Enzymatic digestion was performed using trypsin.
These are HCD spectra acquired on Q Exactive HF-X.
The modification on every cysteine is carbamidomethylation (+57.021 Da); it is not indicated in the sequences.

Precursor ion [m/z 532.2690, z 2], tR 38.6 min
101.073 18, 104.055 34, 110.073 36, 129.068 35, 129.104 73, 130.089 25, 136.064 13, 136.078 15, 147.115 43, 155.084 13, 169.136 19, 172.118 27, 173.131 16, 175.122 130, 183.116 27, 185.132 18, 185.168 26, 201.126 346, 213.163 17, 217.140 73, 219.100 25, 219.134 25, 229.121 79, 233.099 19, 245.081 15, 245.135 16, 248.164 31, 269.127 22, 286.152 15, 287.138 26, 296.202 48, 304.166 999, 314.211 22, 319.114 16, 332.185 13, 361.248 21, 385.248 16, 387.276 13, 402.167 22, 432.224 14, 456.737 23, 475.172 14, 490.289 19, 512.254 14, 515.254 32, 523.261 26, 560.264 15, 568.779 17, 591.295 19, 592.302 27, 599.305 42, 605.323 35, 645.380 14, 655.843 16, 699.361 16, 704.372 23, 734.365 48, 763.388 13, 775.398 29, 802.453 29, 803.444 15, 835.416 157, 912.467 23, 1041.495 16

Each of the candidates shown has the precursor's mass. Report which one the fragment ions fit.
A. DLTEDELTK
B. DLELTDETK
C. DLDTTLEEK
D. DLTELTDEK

A, DLTEDELTK. The number of matched b and y ions is 8 for A, 4 for B, 3 for C and 5 for D.

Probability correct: 99%
Fragment assignments: y1-H2O = 129.104, y1-NH3 = 130.089, y1 = 147.115, a2 = 201.126, b2 = 229.121, y2 = 248.164, y3 = 361.248, TEDE internal = 475.172, y4 = 490.289, precursor-H2O++ = 523.261, y5 = 605.323, y6 = 734.365, y7 = 835.416
Likely co-fragmented peptide: AGASLGVEHASDDVIR, 3+, precursor 532.94. Ions: b2 = 129.068, y1 = 175.122, b4 = 287.138, y3 = 387.276, y6 = 704.372, y8 = 912.467